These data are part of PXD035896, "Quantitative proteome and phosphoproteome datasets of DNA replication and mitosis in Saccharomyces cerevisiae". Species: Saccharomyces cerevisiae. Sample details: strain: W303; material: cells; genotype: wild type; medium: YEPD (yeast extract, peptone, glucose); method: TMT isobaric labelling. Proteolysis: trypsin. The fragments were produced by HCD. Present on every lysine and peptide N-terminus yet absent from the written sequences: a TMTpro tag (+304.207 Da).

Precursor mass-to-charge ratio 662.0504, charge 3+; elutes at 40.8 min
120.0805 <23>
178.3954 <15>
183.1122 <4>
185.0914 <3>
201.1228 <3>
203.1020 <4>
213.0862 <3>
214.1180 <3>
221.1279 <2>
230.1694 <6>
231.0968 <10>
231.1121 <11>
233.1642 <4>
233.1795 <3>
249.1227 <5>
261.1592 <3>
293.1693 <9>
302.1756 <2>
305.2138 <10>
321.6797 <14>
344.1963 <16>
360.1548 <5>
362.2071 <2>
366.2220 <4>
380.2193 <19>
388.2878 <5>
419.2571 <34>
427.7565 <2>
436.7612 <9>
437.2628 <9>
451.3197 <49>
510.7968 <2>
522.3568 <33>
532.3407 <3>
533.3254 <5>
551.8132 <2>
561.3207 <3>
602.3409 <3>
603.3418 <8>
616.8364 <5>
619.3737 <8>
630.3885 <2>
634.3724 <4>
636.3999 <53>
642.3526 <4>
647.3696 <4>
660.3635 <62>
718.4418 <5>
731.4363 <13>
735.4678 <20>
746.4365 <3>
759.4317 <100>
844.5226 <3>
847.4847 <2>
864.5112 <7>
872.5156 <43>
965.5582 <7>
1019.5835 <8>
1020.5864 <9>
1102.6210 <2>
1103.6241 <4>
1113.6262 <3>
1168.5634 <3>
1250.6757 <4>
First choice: NPSGVLFTEVNAK
Conf.: 99%
Mods: only the fixed ones
Molecular formula: C77[13C]14H148N18[15N]4O26
Monoisotopic mass: 1983.1286 Da
Bonds covered: 11 of 12
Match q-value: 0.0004
From protein: Large ribosomal subunit protein mL57 (MRPL15, P36523)
Location: 51-63
Species: Saccharomyces cerevisiae
Peak annotations: immonium F at 120.0805, int(PS) at 185.0914, int(TE-CO) at 203.1020, int(TE-H2O) at 213.0862, int(VN) at 214.1180, int(FT-CO) at 221.1279, int(TE) at 231.0968, int(FT-H2O) at 231.1121, int(LF-CO) at 233.1642, int(FT) at 249.1227, int(LF) at 261.1592, whole tag at 305.2138, int(LFT-H2O) at 344.1963, int(LFT) at 362.2071, b1 at 419.2571, y1 at 451.3197, y2 at 522.3568, b3 at 603.3418, y3-NH3 at 619.3737, y3 at 636.3999, b4-H2O at 642.3526, b4 at 660.3635, y4-NH3 at 718.4418, a5 at 731.4363, y4 at 735.4678, b5 at 759.4317, a6 at 844.5226, y5-NH3 at 847.4847, y5 at 864.5112, b6 at 872.5156, y6 at 965.5582, b7 at 1019.5835, b7 13C at 1020.5864, b8-H2O at 1102.6210